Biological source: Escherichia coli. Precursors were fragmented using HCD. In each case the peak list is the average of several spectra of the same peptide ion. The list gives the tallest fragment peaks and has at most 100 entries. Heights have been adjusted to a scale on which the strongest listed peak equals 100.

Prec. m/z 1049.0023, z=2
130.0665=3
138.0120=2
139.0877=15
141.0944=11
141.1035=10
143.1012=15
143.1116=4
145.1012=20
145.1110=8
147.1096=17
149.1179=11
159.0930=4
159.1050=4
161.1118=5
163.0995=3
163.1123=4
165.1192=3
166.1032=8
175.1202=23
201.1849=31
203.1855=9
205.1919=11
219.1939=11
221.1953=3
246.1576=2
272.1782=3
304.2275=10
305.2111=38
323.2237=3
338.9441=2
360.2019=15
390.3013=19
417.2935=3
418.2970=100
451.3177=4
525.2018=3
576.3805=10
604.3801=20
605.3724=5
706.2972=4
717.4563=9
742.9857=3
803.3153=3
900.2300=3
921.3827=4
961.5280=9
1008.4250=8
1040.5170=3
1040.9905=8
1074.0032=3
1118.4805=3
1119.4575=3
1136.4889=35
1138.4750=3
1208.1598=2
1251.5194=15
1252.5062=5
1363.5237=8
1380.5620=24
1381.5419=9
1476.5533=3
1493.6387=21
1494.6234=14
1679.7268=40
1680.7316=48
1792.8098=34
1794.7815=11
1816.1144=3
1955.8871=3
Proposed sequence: (+304.21)-IWIEDQSTNC(+57.02)GENAR
Confidence in the match: 0.99
Close rivals: none found
Chemical formula: C80[13C]7H137N26[15N]O31S
Monoisotopic mass: 2095.9900 Da
Stretches of unproven order: T8-N9, C10-E12
Assigned peaks:
- y1 +R, 175.1202
- y2 +A, 246.1576
- y3 +N, 360.2019
- y6 +C(+57.02)GE, 706.2972
- y8 +TN, 921.3827
- y9 +S, 1008.4250
- y10 +Q, 1136.4889
- y11 +D, 1251.5194
- y12 +E, 1380.5620
- y13 +I, 1493.6387
- y14 +W, 1679.7268
- b1 +(+304.21)-I, 418.2970
- b2 +W, 604.3801
- b3 +I, 717.4563
- b5 +ED, 961.5280
- y7-NH3, 803.3153
- y10-H2O, 1118.4805
- y10-NH3, 1119.4575
- y12-NH3, 1363.5237
- a1, 390.3013
- a2, 576.3805
- precursor-NH3++, 1040.5170
- Imm-W, 159.0930
- intact tag, 305.2111
- y11 M+1, 1252.5062
- y13 M+1, 1494.6234
- y14 M+1, 1680.7316